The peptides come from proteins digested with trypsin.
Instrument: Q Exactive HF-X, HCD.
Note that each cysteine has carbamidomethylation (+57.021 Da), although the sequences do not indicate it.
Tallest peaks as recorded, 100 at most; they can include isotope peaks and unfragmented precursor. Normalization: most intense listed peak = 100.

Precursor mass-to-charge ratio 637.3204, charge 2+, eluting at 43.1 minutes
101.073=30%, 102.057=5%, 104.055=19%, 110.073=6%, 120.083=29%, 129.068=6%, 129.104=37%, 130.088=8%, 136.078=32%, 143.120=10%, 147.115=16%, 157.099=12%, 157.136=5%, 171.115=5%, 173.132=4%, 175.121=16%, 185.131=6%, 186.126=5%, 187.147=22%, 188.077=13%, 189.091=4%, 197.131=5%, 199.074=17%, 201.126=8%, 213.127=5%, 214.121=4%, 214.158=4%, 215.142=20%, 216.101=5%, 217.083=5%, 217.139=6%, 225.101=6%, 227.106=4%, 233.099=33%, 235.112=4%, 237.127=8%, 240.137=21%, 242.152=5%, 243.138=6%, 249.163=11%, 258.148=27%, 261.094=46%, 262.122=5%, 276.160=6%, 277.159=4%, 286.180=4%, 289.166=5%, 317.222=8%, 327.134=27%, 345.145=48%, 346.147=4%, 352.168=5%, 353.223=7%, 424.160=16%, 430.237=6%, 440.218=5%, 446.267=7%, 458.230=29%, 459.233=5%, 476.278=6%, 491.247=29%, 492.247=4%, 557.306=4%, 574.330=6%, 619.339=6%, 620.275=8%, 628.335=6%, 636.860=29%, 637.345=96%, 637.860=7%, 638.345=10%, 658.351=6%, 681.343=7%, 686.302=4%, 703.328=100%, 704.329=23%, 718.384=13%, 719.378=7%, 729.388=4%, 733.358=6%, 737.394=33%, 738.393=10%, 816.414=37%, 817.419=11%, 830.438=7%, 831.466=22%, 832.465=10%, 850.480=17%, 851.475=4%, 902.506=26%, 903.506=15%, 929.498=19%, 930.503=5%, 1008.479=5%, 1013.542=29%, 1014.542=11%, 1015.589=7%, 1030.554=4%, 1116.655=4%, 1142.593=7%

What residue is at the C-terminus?
The residue is arginine (R).

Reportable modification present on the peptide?
No modification to report.

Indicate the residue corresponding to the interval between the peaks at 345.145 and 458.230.
The separation is 113.085, consistent with leucine or isoleucine (L/I) at residue mass 113.084.

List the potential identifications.
DTQIIPDAMNR (prob. 99%)

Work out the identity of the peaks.
imm(Q) 101.073 | imm(M) 104.055 | y_1 175.121 | a_2 189.091 | b_2-H2O 199.074 | b_2 217.083 | y_2 289.166 | b_3-H2O 327.134 | b_3 345.145 | b_3 13C 346.147 | y_6 2+ 352.168 | a_4 430.237 | b_4-H2O 440.218 | b_4 458.230 | b_4 13C 459.233 | y_4 491.247 | y_4 13C 492.247 | y_6-NH3 686.302 | y_6 703.328 | y_6 13C 704.329 | y_7 816.414 | y_7 13C 817.419 | y_8 929.498 | y_8 13C 930.503

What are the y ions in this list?
y1, y2, y4, y6, y7 and y8.

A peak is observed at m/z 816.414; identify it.
The ion y_7 gives the peak at m/z 816.414; it corresponds to the last 7 residues (IPDAMNR), charge 1+.